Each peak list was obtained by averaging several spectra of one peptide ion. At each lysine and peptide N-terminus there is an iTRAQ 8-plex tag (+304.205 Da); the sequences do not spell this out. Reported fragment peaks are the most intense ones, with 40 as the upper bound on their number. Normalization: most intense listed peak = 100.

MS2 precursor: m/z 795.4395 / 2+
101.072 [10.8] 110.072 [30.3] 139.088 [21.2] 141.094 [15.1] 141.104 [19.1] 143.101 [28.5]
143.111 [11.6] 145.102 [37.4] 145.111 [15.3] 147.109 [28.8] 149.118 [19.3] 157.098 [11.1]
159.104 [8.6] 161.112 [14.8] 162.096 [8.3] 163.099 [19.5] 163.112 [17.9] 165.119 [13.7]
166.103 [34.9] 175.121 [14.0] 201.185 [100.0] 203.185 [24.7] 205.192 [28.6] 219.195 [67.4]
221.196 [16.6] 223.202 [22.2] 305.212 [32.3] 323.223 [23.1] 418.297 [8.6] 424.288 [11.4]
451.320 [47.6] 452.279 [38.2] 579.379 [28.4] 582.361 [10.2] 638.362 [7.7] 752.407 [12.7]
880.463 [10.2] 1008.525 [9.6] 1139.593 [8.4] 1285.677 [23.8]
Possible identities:
- FWNQQMK [99%]
Molecular formula: C59[13C]14H112N18[15N]2O17S
Calculated mass: 1588.8645 Da
Intensity explained: 21%
Organism: Escherichia coli
Peak identities:
101.072 [10.8] [Imm-Q] 110.072 [30.3] [n/a] 139.088 [21.2] [n/a] 141.094 [15.1] [n/a] 141.104 [19.1] [n/a] 143.101 [28.5] [n/a]
143.111 [11.6] [n/a] 145.102 [37.4] [n/a] 145.111 [15.3] [n/a] 147.109 [28.8] [n/a] 149.118 [19.3] [n/a] 157.098 [11.1] [n/a]
159.104 [8.6] [n/a] 161.112 [14.8] [n/a] 162.096 [8.3] [n/a] 163.099 [19.5] [n/a] 163.112 [17.9] [n/a] 165.119 [13.7] [n/a]
166.103 [34.9] [n/a] 175.121 [14.0] [n/a] 201.185 [100.0] [n/a] 203.185 [24.7] [n/a] 205.192 [28.6] [n/a] 219.195 [67.4] [n/a]
221.196 [16.6] [n/a] 223.202 [22.2] [n/a] 305.212 [32.3] [whole tag] 323.223 [23.1] [n/a] 418.297 [8.6] [n/a] 424.288 [11.4] [a1]
451.320 [47.6] [y1] 452.279 [38.2] [b1] 579.379 [28.4] [n/a] 582.361 [10.2] [y2] 638.362 [7.7] [b2] 752.407 [12.7] [b3]
880.463 [10.2] [b4] 1008.525 [9.6] [b5] 1139.593 [8.4] [n/a] 1285.677 [23.8] [n/a]

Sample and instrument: Biological source: Escherichia coli. Fragment ions were generated by HCD.